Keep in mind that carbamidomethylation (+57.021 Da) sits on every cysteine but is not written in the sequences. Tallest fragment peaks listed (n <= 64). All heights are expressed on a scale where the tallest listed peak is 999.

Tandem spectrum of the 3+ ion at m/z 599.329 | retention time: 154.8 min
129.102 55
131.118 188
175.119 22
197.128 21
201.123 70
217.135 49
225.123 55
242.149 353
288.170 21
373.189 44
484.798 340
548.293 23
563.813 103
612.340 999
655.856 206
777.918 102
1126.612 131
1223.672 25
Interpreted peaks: 612.340 = y10²⁺; 242.149 = b2; 655.856 = y11²⁺; 1126.612 = y9; 563.813 = y9²⁺; 777.918 = y13²⁺; 201.123 = LS internal; 129.102 = y1-H2O; 225.123 = b2-NH3; 373.189 = b3; 1223.672 = y10
Best candidate: LQMLSPPQLDELQRK, 90%
Theoretical neutral mass: 1794.9662 Da
Share of listed intensity explained: 76%
Organism: Pseudomonas putida

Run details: The sample comes from Pseudomonas putida KT2440. Experimental condition: strain: PaW85 (KT2440 isogenic); material: whole cells; genotype: wild type; medium: M9 glucose + casamino acids; time: mid-log phase. Proteolytic enzyme: trypsin. Data acquired on LTQ Orbitrap XL.